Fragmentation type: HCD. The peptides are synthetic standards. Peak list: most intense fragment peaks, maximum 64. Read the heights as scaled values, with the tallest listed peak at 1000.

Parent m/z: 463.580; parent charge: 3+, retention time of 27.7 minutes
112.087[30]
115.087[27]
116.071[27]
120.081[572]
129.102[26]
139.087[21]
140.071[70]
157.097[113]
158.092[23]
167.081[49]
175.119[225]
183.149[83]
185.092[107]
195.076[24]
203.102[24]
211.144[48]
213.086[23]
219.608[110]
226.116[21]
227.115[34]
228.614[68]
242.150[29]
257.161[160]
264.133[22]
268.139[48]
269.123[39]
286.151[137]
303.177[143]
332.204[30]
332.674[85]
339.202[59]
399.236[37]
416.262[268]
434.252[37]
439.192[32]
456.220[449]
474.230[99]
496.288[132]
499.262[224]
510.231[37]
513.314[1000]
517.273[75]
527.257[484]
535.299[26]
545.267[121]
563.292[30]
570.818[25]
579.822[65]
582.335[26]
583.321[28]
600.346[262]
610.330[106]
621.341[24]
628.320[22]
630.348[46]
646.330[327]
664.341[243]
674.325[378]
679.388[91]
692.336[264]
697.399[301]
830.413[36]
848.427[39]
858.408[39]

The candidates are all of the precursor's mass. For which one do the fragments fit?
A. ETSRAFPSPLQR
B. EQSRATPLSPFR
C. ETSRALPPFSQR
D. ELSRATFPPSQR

(A)
b and y ions matched in the spectrum: 12 for A, 2 for B, 6 for C and 3 for D.

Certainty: 99%
Fragment annotation: imm(R-NH3) = 112.087; imm(F) = 120.081; internal PS-CO = 157.097; y1-NH3 = 158.092; internal PS-H2O = 167.081; y1 = 175.119; internal PL-CO = 183.149; internal PS = 185.092; a2 = 203.102; internal PL = 211.144; b2-H2O = 213.086; b4-H2O++ = 228.614; internal LQ = 242.150; y4++ = 257.161; b5-H2O++ = 264.133; y2-NH3 = 286.151; y2 = 303.177; internal PLQ = 339.202; y3-NH3 = 399.236; y3 = 416.262; b4-H2O = 456.220; b4 = 474.230; y4-NH3 = 496.288; y4 = 513.314; a5 = 517.273; b5-H2O = 527.257; b5 = 545.267; y10-H2O++ = 570.818; y10++ = 579.822; y5-H2O = 582.335; y5-NH3 = 583.321; y5 = 600.346; y11-H2O++ = 621.341; y11++ = 630.348; a6 = 664.341; b6-H2O = 674.325; y6-H2O = 679.388; b6 = 692.336; y6 = 697.399; b8-H2O = 858.408